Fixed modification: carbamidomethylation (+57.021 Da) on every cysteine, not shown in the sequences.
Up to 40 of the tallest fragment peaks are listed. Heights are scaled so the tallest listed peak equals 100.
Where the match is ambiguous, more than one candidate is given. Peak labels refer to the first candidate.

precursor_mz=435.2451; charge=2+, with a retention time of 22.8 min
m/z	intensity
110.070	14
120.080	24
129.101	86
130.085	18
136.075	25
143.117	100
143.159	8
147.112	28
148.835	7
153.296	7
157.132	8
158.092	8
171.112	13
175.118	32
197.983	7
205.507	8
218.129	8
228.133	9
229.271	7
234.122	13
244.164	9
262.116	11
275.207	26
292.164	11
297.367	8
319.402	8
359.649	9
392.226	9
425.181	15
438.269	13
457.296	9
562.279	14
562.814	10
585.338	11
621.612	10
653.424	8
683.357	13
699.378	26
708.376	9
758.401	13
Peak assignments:
y1	147.112
y2	275.207
y3	438.269
y4	585.338
y5	699.378
b2	171.112
y1-H2O	129.101
y1-NH3	130.085
a2	143.117
internal-LN	228.133
internal-NF-CO	234.122
internal-NF	262.116
internal-YK	292.164
internal-NFY	425.181
imm(F)	120.080
imm(Y)	136.075
Interpretation: GLNFYKK - high, 98%
Elemental formula: C42H64N10O10
Share of listed intensity explained: 64%
Backbone bonds with an ion: 5 of 6
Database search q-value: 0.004
Source protein: Glycoside hydrolase family 92 (Fjoh_2032, A5FIB1)
Protein positions: 447-453
Organism: Flavobacterium johnsoniae
Observed mass: 868.476 Da
Residues the ladder does not order: G1-L2

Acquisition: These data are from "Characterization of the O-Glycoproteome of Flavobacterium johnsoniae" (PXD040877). The sample is from Flavobacterium johnsoniae UW101. Recorded for this sample: strain: UW101; material: soluble fraction; extract: SDS-PAGE gel bands, trypsin digest. The enzyme used for digestion was trypsin. MS used: Orbitrap Fusion Lumos.